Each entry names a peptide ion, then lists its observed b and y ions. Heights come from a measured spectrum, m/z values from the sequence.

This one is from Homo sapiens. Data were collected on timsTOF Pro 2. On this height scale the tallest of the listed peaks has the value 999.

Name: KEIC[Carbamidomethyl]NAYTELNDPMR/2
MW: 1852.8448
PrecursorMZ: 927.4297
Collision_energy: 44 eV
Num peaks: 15
371.23 778 b3+
403.21 677 y3+
518.24 506 y4+
531.26 455 b4+
632.28 538 y5+
645.30 696 b5+
716.34 999 b6+
745.37 379 y6+
874.41 152 y7+
975.46 677 y8+
980.45 500 b8+
1138.52 474 y9+
1323.60 594 y11+
1451.65 253 b12+
1483.63 348 y12+

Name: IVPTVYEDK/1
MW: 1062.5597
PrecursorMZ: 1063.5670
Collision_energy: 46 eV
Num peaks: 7
391.18 754 y3+
510.33 602 b5+
554.25 906 y4+
653.31 655 y5+
673.39 596 b6+
802.43 384 b7+
851.41 999 y7+

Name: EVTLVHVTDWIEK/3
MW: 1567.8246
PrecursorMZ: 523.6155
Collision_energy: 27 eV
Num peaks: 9
389.24 715 y3+
514.26 999 y8++
563.80 812 y9++
620.34 381 y10++
670.86 902 y11++
791.39 736 y6+
879.49 548 b8+
890.46 493 y7+
1027.52 534 y8+

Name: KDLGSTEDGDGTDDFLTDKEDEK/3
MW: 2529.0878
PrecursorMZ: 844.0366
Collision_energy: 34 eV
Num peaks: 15
324.66 999 y5++
562.78 681 y9++
620.29 776 y10++
648.32 439 y5+
703.78 509 b14++
731.36 611 b7+
846.38 293 b8+
864.39 325 y7+
900.38 592 y16++
903.41 369 b9+
977.48 235 y8+
1058.94 732 y19++
1070.46 496 b20++
1127.98 865 b21++
1201.50 305 y22++

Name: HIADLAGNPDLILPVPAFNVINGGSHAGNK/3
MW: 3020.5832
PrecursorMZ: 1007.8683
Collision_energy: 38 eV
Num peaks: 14
364.18 625 y8++
550.30 518 b5+
559.29 639 b11++
615.83 611 b12++
672.37 805 b13++
678.36 518 b7+
720.90 913 b14++
727.35 388 y8+
792.40 999 b8+
1004.48 554 b10+
1009.56 65 y20++
1034.56 769 b20++
1117.56 618 b11+
1343.73 410 b13+

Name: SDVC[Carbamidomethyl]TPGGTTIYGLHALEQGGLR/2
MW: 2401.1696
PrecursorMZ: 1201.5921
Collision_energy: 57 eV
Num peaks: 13
462.17 496 b4+
530.30 999 y5+
563.21 268 b5+
659.35 320 y6+
717.29 509 b7+
772.43 561 y7+
843.47 320 y8+
875.36 359 b9+
976.40 170 b10+
980.53 600 y9+
1313.70 294 y12+
1426.78 522 y13+
1559.72 327 b15+

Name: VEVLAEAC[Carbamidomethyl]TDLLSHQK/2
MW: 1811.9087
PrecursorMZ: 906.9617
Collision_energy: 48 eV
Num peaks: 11
229.12 999 b2+
328.19 436 b3+
412.23 436 y3+
499.26 480 y4+
612.35 509 y5+
641.35 407 b6+
725.43 333 y6+
941.51 245 y8+
1101.54 289 y9+
1301.62 98 y11+
1538.75 152 b14+